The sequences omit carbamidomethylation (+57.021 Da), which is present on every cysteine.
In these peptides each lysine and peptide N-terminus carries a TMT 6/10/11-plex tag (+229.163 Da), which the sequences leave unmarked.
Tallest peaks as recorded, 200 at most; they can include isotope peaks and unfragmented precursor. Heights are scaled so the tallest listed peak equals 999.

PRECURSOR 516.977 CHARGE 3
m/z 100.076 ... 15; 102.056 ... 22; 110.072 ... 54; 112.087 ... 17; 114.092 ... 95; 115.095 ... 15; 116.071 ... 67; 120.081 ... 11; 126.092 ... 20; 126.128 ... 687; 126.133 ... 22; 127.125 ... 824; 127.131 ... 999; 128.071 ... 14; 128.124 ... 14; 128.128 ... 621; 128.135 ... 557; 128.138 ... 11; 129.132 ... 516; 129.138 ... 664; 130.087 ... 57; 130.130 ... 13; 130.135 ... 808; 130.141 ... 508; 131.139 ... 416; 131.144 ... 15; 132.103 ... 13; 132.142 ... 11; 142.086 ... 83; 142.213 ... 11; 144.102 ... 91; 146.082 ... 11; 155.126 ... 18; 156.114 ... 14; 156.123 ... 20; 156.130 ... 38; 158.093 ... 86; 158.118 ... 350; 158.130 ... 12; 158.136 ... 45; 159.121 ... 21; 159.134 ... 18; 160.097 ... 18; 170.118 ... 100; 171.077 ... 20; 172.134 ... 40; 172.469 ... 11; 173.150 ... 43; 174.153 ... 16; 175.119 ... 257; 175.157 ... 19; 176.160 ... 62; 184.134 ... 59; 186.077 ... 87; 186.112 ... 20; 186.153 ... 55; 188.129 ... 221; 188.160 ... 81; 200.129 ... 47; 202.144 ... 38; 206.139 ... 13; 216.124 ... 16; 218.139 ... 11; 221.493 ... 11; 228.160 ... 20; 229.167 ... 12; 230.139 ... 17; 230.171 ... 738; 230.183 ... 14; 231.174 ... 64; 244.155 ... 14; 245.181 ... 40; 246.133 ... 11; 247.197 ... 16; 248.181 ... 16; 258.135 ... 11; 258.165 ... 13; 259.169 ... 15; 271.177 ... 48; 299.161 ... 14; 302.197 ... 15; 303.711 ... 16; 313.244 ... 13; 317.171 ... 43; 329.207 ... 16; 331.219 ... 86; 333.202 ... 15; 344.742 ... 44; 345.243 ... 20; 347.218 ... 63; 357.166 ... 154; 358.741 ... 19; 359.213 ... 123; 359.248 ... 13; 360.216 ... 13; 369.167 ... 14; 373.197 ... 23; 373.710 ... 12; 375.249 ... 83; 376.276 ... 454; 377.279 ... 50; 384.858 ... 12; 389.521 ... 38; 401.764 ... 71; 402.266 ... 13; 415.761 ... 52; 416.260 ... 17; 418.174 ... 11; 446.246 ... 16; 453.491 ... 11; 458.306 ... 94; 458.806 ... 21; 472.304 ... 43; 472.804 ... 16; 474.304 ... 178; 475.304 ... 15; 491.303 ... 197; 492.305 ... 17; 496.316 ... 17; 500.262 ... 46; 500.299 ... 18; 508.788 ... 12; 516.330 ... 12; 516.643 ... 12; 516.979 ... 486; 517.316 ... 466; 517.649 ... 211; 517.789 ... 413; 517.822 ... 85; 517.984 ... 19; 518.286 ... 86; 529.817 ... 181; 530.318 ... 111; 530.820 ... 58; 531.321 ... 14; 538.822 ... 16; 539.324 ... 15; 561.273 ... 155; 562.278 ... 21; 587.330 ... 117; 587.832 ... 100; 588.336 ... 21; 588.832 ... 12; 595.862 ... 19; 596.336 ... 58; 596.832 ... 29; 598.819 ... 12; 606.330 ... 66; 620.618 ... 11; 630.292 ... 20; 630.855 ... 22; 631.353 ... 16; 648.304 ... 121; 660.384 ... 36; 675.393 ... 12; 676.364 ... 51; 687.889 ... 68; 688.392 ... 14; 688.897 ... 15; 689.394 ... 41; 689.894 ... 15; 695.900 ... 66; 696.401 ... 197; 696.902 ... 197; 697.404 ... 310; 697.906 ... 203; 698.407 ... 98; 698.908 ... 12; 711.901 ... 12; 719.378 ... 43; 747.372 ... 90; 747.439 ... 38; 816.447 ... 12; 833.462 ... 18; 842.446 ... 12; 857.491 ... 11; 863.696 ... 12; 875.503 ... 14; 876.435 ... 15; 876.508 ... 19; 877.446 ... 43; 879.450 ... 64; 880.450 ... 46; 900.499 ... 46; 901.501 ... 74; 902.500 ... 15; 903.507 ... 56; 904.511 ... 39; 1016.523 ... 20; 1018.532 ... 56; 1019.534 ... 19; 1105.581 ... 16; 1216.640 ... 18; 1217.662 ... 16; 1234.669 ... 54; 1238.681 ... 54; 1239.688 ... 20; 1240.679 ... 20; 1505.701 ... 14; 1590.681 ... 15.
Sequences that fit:
1. EKNLDDK (0.75)
Measured neutral mass: 1547.909 Da
Peak labels:
m/z 127.131: reporter
m/z 127.125: reporter
m/z 130.135: reporter
m/z 230.171: whole tag
m/z 126.128: reporter
m/z 129.138: reporter
m/z 128.128: reporter
m/z 128.135: reporter
m/z 129.132: reporter
m/z 130.141: reporter
m/z 516.979: parent^3+
m/z 517.316: parent^3+ 13C
m/z 376.276: y1
m/z 131.139: reporter
m/z 517.649: parent^3+ 13C2
m/z 491.303: y2
m/z 529.817: b5^2+
m/z 359.213: b1
m/z 587.330: b6^2+
m/z 530.318: b5^2+ 13C
m/z 587.832: b6^2+ 13C
m/z 331.219: a1
m/z 606.330: y3
m/z 231.174: whole tag 13C
m/z 530.820: b5^2+ 13C2
m/z 415.761: b3^2+
m/z 377.279: y1 13C
m/z 472.304: b4^2+
m/z 126.133: reporter
m/z 102.056: Imm-E
m/z 588.336: b6^2+ 13C2
m/z 595.862: y6^2+
m/z 358.741: b2^2+
m/z 517.984: parent^3+ 13C3
m/z 833.462: y5
m/z 416.260: b3^2+ 13C
m/z 492.305: y2 13C
m/z 472.804: b4^2+ 13C
m/z 131.144: reporter
m/z 128.124: reporter
m/z 531.321: b5^2+ 13C3
m/z 359.248: y1-NH3
m/z 360.216: b1 13C
m/z 130.130: reporter
m/z 588.832: b6^2+ 13C3
m/z 132.142: reporter 13C
m/z 128.138: reporter

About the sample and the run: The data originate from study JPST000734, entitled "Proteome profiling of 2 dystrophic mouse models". Sample from Mus musculus. The sample: strain: C57BL/6 background; material: tibialis anterior muscle; health: mixed: healthy and Duchenne muscular dystrophy models; time: 80 weeks of age; multiplexed genotypes: wild type, mdx, mdx52 (3 mice each); fraction: IEF fraction 54. Proteolytic enzyme: trypsin. Spectra were recorded on Q Exactive using HCD fragmentation.